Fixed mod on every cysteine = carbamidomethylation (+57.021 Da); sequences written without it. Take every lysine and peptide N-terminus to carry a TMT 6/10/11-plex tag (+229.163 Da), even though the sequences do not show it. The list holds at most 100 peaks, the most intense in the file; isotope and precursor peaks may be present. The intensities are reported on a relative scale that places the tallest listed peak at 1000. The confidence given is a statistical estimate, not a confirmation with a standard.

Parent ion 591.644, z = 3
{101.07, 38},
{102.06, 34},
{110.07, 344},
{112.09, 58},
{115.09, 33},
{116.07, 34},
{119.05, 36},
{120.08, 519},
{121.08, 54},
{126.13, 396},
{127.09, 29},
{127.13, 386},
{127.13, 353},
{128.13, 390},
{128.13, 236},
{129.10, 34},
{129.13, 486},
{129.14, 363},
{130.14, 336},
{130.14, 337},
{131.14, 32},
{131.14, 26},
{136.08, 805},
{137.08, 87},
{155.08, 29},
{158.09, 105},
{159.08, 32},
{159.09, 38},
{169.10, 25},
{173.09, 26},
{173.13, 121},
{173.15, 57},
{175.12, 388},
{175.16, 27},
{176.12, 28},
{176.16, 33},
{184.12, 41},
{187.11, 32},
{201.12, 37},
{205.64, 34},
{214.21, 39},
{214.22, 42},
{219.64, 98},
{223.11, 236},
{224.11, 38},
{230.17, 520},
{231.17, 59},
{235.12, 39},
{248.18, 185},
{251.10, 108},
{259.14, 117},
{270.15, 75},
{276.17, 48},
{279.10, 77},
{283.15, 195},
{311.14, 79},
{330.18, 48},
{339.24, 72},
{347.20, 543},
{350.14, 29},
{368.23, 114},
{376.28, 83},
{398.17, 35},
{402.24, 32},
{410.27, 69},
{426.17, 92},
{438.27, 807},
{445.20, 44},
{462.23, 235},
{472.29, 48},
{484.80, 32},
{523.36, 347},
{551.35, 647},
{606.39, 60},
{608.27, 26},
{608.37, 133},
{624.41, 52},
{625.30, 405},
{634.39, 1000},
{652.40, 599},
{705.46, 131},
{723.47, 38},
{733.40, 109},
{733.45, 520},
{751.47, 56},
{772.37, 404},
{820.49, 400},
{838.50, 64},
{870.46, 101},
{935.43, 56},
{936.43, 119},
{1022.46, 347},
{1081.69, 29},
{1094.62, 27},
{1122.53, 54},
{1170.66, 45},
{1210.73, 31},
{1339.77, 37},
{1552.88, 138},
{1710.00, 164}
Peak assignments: 175.12 (y1) | 276.17 (y2) | 347.20 (y3) | 462.23 (y4) | 625.30 (y5) | 772.37 (y6) | 935.43 (y7) | 1022.46 (y8) | 184.12 (b1(2+)) | 438.27 (b2) | 219.64 (b2(2+)) | 551.35 (b3) | 652.40 (b4) | 751.47 (b5) | 838.50 (b6) | 158.09 (y1-NH3) | 259.14 (y2-NH3) | 330.18 (y3-NH3) | 445.20 (y4-NH3) | 223.11 (y4-NH3(2+)) | 608.27 (y5-NH3) | 634.39 (b4-H2O) | 733.45 (b5-H2O) | 820.49 (b6-H2O) | 339.24 (a1) | 410.27 (a2) | 523.36 (a3) | 624.41 (a4) | 723.47 (a5) | 155.08 (internal AT-H2O) | 169.10 (internal VS-H2O) | 173.09 (internal AT) | 173.13 (internal TV-CO) | 187.11 (internal VS) | 201.12 (internal TV) | 251.10 (internal SY) | 279.10 (internal YD) | 283.15 (internal YF-CO) | 311.14 (internal YF) | 350.14 (internal YDA) | 398.17 (internal SYF) | 426.17 (internal FYD) | 110.07 (imm(H)) | 112.09 (imm(R-NH3)) | 120.08 (imm(F)) | 136.08 (imm(Y)) | 230.17 (whole tag) | 126.13 (tag reporter) | 127.13 (tag reporter) | 127.13 (tag reporter) | 128.13 (tag reporter) | 128.13 (tag reporter) | 129.13 (tag reporter) | 129.14 (tag reporter) | 130.14 (tag reporter) | 130.14 (tag reporter) | 131.14 (tag reporter) | 131.14 (tag reporter) | 121.08 (imm(F) isotope) | 137.08 (imm(Y) isotope) | 176.12 (y1 isotope) | 231.17 (whole tag isotope)
Peptide call: HALTVSYFYDATR - very strong
Modifications: only the fixed ones
Theoretical neutral mass: 1771.9096 Da
Matched intensity: 86%
From protein: Homer protein homolog 3 (HOMER3, Q9NSC5)
Protein positions: 33-45
Protein's organism: Homo sapiens
Residues whose order the peaks leave open: none

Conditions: Biological source: Homo sapiens. Human iPSC-derived alveolar epithelial type 2 cells (iAEC2s) engineered with a doxycycline-inducible oncogenic KRAS G12D cassette were used to model the earliest events of lung adenocarcinoma initiation. Dox-exposed and vehicle-exposed cells were compared by TMT-labelled deep proteomics and phosphoproteomics; all eight samples were pooled in one TMT set, so every run holds both conditions. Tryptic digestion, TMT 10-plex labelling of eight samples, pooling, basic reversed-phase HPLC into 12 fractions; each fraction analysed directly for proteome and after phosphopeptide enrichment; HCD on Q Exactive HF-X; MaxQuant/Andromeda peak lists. The sample: strain: iPSC line with NKX2-1 GFP and SFTPC tdTomato reporters; material: iPSC-derived alveolar epithelial type 2 cells; genotype: doxycycline-inducible KRAS G12D in AAVS1; extract: whole proteome; tmt mix: doxycycline vs vehicle. Proteins were proteolysed with trypsin. The data come from Q Exactive HF-X. Fragments with a clear isotope pattern were recalculated as singly charged ions.